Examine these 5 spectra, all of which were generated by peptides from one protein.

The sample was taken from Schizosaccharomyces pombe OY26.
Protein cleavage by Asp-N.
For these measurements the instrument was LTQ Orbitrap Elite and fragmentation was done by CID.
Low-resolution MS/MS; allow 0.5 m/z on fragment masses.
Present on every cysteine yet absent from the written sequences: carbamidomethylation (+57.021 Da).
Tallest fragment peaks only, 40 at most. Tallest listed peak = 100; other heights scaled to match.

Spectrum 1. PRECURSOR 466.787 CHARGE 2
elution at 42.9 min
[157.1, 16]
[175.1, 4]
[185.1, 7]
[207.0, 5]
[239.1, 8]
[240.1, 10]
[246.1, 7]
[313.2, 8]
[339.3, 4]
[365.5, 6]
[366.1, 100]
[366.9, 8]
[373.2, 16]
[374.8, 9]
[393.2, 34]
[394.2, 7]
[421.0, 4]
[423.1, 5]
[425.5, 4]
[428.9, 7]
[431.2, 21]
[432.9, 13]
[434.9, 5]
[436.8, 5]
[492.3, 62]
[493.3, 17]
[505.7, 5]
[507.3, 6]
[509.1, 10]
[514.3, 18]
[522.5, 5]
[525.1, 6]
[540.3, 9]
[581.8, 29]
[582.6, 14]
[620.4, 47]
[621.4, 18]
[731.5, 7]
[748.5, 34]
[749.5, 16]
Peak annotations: y1+ +R = 175.1 | y2+ +A = 246.1 | y3+ +F = 393.2 | y4+ +V = 492.3 | y5+ +K = 620.4 | y6+ +Q = 748.5 | y6++ = 374.8 | y7++ +I = 431.2 | b2+ +AI = 185.1 | b3+ +Q = 313.2 | b5+ +KV = 540.3 | y6-NH3+ = 731.5 | b5-H2O+ = 522.5 | y1-H2O+ or a2+ = 157.1 | y3+ isotope = 394.2 | y4+ isotope = 493.3 | y5+ isotope = 621.4 | y6+ isotope = 749.5
Match: AIQKVFAR (99%)

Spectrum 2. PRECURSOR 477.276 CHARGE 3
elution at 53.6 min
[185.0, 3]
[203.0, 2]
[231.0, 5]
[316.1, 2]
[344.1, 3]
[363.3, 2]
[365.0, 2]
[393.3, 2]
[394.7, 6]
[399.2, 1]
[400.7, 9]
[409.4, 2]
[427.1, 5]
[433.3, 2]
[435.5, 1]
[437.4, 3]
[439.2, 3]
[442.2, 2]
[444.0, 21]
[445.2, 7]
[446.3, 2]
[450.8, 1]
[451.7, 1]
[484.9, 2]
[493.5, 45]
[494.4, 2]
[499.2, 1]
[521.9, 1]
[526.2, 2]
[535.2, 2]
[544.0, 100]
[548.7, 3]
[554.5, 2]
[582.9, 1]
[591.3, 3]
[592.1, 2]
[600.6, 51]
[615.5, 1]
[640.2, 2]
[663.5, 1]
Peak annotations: y8++ = 493.5 | y10++ +LT = 600.6 | y10+++ = 400.7 | b2+ +DD = 231.0 | b3+ +L = 344.1 | y10-H2O++ = 591.3 | y7++ or y3+ = 444.0 | y9++ or b5+ = 544.0
Match: DDLTVTNVKRLR (99%)

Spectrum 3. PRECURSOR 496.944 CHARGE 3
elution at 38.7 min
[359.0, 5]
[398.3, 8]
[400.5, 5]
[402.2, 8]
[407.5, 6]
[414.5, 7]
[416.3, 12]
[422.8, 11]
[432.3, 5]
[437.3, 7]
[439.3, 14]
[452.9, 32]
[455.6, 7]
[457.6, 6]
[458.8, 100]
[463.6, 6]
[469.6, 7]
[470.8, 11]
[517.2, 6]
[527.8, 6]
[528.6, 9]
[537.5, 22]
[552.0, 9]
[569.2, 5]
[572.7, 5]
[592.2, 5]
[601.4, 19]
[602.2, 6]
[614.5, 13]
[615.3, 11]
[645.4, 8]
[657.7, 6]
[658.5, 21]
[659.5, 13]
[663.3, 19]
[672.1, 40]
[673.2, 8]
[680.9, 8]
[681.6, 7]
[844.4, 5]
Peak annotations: y6+ = 601.4 | y7+ +G = 658.5 | y8++ +W = 422.8 | y13+++ = 458.8 | b5+ = 517.2 | b6+ +K = 645.4 | b13++ = 672.1 | y10-H2O++ or b10-H2O++ = 528.6 | y10++ or b10++ = 537.5
Match: DGDKTKWGGKGVLK (99%)

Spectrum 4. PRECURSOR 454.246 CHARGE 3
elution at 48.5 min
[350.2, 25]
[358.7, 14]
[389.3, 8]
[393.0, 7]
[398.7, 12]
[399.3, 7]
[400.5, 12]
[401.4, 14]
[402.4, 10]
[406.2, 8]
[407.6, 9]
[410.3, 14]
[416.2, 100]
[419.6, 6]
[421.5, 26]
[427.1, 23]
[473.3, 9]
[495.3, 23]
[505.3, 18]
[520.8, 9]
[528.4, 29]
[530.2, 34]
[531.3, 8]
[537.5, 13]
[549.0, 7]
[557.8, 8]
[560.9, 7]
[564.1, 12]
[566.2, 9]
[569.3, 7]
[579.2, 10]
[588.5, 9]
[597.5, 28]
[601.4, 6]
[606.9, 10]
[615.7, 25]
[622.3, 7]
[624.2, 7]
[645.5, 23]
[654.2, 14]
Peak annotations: y6+ = 530.2 | y10++ or b10++ = 537.5 | y6+ isotope = 531.3
Match: DGDKTKWGGKGVL (99%)

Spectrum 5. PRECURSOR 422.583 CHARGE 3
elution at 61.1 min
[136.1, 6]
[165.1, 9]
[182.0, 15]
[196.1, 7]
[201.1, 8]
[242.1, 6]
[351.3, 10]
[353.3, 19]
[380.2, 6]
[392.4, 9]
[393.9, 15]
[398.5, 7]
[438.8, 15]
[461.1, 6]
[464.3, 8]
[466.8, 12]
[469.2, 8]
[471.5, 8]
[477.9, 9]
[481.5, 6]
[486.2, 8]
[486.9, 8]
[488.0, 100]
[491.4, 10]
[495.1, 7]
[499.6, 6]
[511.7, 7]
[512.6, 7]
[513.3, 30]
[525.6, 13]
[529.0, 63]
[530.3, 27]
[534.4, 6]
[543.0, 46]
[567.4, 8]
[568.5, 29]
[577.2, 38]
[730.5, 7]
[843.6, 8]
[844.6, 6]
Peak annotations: y1+ +Y = 182.0 | y8++ = 513.3 | y9++ +Q = 577.2 | b2+ +IQ = 242.1 | b4+ +KV = 469.2 | b7+ +FAR = 843.6 | b8++ +Q = 486.2 | b9++ +I = 543.0 | b3-NH3+ = 353.3 | Imm-Y = 136.1 | b7+ isotope = 844.6
Match: IQKVFARQIY (99%)

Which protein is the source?
Enolase 1-1 (eno101, P40370).

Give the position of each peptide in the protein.
AIQKVFAR (2-9), IQKVFARQIY (3-12), DGDKTKWGGKGVL (51-63), DGDKTKWGGKGVLK (51-64), DDLTVTNVKRLR (320-331).

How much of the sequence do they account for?
They cover 37 of 439 residues (8%).